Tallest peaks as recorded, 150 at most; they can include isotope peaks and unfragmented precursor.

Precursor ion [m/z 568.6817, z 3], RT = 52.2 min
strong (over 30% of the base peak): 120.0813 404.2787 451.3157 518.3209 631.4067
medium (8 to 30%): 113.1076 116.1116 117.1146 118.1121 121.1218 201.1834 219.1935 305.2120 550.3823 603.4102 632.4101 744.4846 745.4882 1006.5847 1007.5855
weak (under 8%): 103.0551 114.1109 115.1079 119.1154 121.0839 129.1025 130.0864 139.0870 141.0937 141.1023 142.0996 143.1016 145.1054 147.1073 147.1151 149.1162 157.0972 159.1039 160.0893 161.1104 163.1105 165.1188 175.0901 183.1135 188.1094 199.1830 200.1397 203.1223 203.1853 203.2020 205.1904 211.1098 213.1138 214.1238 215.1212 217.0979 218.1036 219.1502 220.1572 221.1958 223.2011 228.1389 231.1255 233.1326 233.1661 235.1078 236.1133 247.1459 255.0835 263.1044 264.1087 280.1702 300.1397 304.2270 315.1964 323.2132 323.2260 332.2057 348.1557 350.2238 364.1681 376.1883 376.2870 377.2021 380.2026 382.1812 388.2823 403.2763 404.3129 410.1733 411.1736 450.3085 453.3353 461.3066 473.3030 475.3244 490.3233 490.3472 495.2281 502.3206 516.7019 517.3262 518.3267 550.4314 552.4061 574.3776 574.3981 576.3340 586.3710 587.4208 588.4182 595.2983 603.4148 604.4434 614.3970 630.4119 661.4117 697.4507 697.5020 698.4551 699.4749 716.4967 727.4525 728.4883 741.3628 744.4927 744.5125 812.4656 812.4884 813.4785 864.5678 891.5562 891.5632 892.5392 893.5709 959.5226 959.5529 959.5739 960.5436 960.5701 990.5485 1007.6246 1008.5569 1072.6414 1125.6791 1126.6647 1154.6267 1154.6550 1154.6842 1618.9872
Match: (itraq8)-VNILFDFVK(itraq8) picked at isotope +1
Estimated probability: 0.90
Close rivals: (itraq8)-NVLNVYFVK(itraq8) 0.05
Modified residues: an iTRAQ 8-plex tag on the N-terminus and an iTRAQ 8-plex tag on K9 | Intensity explained: 53% | Backbone bonds with an ion: 8 of 8
Peak assignments, taking the likeliest candidate:
- 113.1076: reporter
- 114.1109: reporter
- 115.1079: reporter
- 116.1116: reporter
- 117.1146: reporter
- 118.1121: reporter
- 119.1154: reporter
- 121.1218: reporter
- 219.1502: int(FV-CO)
- 235.1078: int(FD-CO)
- 236.1133: int(FD-CO) 13C
- 247.1459: int(FV)
- 263.1044: int(FD)
- 264.1087: int(FD) 13C
- 305.2120: whole tag
- 376.1883: int(LFD)
- 376.2870: a1
- 404.2787: b1
- 410.1733: int(FDF)
- 451.3157: y1
- 490.3233: a2
- 518.3267: b2
- 550.3823: y2
- 603.4102: a3
- 631.4067: b3
- 632.4101: b3 13C
- 697.4507: y3
- 698.4551: y3 13C
- 716.4967: a4
- 727.4525: b4-NH3
- 744.4927: b4
- 812.4884: y4
- 891.5632: b5
- 959.5529: y5
- 1006.5847: b6
- 1007.5855: b6 13C
- 1072.6414: y6

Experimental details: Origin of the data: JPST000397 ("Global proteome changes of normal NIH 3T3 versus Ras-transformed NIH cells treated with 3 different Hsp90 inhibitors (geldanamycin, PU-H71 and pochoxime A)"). Species: Mus musculus. Conditions of this sample: material: cultured fibroblast cells; time: 24 h treatment; medium: DMEM with 10% fetal bovine serum; mixed in run: normal NIH-3T3 and Ras-transformed NIH-3T3 cells treated with vehicle (DMSO), geldanamycin, PU-H71 or pochoxime A. Digestion of the proteins employed trypsin. MS used: TripleTOF 5600.